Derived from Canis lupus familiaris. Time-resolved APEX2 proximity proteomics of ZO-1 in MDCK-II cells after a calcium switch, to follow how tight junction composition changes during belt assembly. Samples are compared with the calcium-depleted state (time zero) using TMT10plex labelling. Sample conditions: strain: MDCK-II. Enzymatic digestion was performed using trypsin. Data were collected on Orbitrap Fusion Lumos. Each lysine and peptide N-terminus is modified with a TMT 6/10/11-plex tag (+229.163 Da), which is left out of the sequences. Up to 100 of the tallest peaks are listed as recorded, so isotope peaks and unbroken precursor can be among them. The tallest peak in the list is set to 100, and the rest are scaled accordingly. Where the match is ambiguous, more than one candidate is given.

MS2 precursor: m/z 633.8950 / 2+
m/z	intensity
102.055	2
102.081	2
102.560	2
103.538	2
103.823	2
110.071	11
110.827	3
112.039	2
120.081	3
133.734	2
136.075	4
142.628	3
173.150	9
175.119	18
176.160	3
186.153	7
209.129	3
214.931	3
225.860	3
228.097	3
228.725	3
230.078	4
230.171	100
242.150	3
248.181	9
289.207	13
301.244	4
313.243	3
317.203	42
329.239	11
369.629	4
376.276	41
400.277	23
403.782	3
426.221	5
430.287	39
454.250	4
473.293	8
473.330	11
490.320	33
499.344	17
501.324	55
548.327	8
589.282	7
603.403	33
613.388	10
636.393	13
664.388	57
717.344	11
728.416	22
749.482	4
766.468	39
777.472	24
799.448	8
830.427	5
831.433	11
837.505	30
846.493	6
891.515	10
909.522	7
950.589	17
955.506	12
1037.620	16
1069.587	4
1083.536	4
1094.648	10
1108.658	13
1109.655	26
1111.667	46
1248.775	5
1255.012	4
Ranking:
* SLAYLNK [secure]
Precursor mass error: +0.4 ppm | Order taken from the database: none
Annotated peaks: tag ion at 230.171; b(4) at 664.388; b(3) at 501.324; b(1) at 317.203; y(1) at 376.276; y(4) at 766.468; b(2) at 430.287; y(2) at 490.320; y(3) at 603.403; y(5) at 837.505; b(5) at 777.472; y(6) at 950.589; a(4) at 636.393; a(1) at 289.207; a(3) at 473.330; b(6) at 891.515; y(2)-NH3 at 473.293; immonium Y at 136.075; a(5) at 749.482